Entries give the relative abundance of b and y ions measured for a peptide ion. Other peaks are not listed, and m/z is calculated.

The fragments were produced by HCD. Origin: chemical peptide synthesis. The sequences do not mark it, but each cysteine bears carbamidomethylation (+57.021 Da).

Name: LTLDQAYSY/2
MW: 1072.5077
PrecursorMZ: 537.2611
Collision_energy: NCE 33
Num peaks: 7
182.081 100 y1+
215.139 16 b2+
269.113 65 y2+
443.250 4 b4+
571.309 5 b5+
642.346 11 b6+
892.441 3 b8+

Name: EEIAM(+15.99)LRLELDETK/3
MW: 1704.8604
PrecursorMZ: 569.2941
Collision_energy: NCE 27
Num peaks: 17
147.113 3 y1+
248.160 8 y2+
259.092 7 b2+
372.177 1 b3+
377.203 3 y3+
492.230 2 y4+
502.275 8 y8++
558.817 25 y9++
605.314 4 y5+
632.334 33 y10++
665.340 5 b11++
667.853 100 y11++
724.395 40 y12++
729.861 1 b12++
734.357 2 y6+
788.916 2 y13++
847.441 2 y7+

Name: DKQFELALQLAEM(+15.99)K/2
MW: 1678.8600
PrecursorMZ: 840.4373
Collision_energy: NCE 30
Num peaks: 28
147.113 14 y1+
244.129 86 b2+
294.148 66 y2+
372.188 100 b3+
423.191 31 y3+
494.228 63 y4+
519.256 38 b4+
537.285 6 b9++
593.827 4 b10++
607.312 48 y5+
629.346 3 b11++
648.299 37 b5+
718.876 6 y12++
735.371 42 y6+
761.383 41 b6+
782.924 29 y13++
832.420 49 b7+
848.455 63 y7+
919.492 78 y8+
945.504 26 b8+
1032.576 58 y9+
1073.563 21 b9+
1161.618 47 y10+
1186.647 12 b10+
1257.684 11 b11+
1308.687 51 y11+
1386.726 6 b12+
1436.745 10 y12+

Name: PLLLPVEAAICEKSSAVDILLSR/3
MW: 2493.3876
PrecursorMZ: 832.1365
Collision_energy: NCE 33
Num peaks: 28
175.119 9 y1+
211.144 78 b2+
262.151 4 y2+
324.228 100 b3+
375.235 3 y3+
437.312 21 b4+
488.319 6 y4+
601.403 16 y5+
716.430 5 y6+
739.388 5 y13++
795.930 4 y14++
815.499 4 y7+
831.448 5 y15++
866.967 9 y16++
886.536 5 y8+
931.488 10 y17++
973.568 16 y9+
981.022 4 y18++
1029.549 98 y19++
1060.587 21 b20++
1060.600 21 y10+
1086.091 15 y20++
1142.633 10 y21++
1188.695 8 y11+
1317.737 6 y12+
1477.768 16 y13+
1590.852 8 y14+
1661.889 4 y15+

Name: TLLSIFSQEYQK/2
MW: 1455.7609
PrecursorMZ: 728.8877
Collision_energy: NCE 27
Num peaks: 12
147.113 30 y1+
215.139 100 b2+
328.223 17 b3+
415.255 23 b4+
438.235 11 y3+
567.277 13 y4+
695.336 11 y5+
782.368 35 y6+
929.436 83 y7+
1042.520 20 y8+
1129.552 58 y9+
1242.636 50 y10+

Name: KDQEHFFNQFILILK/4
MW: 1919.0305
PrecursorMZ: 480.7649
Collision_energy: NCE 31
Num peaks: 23
147.113 25 y1+
187.144 2 y3++
243.686 4 y4++
244.129 2 b2+
260.197 61 y2+
300.228 2 y5++
319.648 4 b5++
372.188 2 b3+
373.281 30 y3+
393.182 10 b6++
466.717 18 b7++
486.365 100 y4+
501.230 5 b4+
523.738 52 b8++
587.767 94 b9++
599.449 56 y5+
661.302 19 b10++
717.844 4 b11++
746.517 12 y6+
785.358 10 b6+
932.426 8 b7+
1046.469 8 b8+
1174.528 4 b9+

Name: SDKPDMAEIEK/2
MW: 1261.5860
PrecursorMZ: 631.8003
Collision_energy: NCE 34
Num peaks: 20
147.113 15 y1+
203.066 2 b2+
276.155 10 y2+
331.161 2 b3+
389.239 11 y3+
428.214 2 b4+
466.723 6 y8++
518.282 9 y4+
530.771 14 y9++
543.241 2 b5+
589.319 7 y5+
674.281 2 b6+
720.360 16 y6+
745.319 4 b7+
835.387 13 y7+
874.361 11 b8+
932.439 100 y8+
987.445 3 b9+
1060.534 3 y9+
1116.488 1 b10+

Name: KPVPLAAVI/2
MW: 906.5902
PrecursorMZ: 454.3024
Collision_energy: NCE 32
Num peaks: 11
132.102 31 y1+
226.155 3 b2+
231.170 23 y2+
303.702 3 b6++
325.223 21 b3+
339.221 2 b7++
422.276 2 b4+
535.360 9 b5+
606.397 36 b6+
677.434 100 b7+
776.503 26 b8+

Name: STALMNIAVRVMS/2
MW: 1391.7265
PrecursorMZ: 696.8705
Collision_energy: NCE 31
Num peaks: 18
106.050 7 y1+
189.087 22 b2+
237.090 12 y2+
260.124 48 b3+
373.208 41 b4+
492.260 41 y4+
529.295 37 b10++
591.328 29 y5+
618.292 7 b6+
662.365 99 y6+
731.376 14 b7+
775.449 35 y7+
889.492 100 y8+
1020.533 76 y9+
1057.582 9 b10+
1133.617 22 y10+
1156.651 13 b11+
1204.654 11 y11+

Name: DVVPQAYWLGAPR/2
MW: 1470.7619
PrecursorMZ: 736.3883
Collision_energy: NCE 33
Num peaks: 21
175.119 2 y1+
215.103 62 b2+
272.172 11 y2+
314.171 6 b3+
343.209 4 y3+
400.230 22 y4+
411.224 1 b4+
467.251 1 y8++
513.314 17 y5+
531.280 2 y9++
579.806 54 y10++
610.320 1 b6+
629.341 2 y11++
699.394 27 y6+
773.383 1 b7+
862.457 31 y7+
933.494 55 y8+
1061.553 16 y9+
1072.546 1 b9+
1158.605 100 y10+
1257.674 2 y11+

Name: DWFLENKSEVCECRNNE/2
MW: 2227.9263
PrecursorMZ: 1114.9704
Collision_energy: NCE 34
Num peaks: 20
302.114 100 b2+
449.182 53 b3+
532.247 6 y4+
562.266 9 b4+
691.309 5 b5+
692.278 18 y5+
712.798 5 y11++
769.820 6 y12++
821.321 7 y6+
834.341 2 y13++
890.883 8 y14++
981.351 23 y7+
1020.479 3 b8+
1041.444 2 b16++
1057.457 4 y16++
1080.420 19 y8+
1209.462 13 y9+
1296.494 32 y10+
1424.589 7 y11+
1538.632 4 y12+

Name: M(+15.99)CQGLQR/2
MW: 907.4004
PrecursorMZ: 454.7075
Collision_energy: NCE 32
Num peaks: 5
175.119 51 y1+
303.178 12 y2+
473.283 100 y4+
601.342 73 y5+
761.372 20 y6+

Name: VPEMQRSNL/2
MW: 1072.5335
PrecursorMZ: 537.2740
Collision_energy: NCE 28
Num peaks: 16
132.102 1 y1+
197.128 4 b2+
326.171 2 b3+
414.705 1 b7++
457.212 1 b4+
471.727 3 b8++
487.740 100 y8++
489.278 2 y4+
585.270 1 b5+
617.337 5 y5+
741.371 1 b6+
748.377 14 y6+
828.403 1 b7+
877.420 21 y7+
942.446 1 b8+
974.472 14 y8+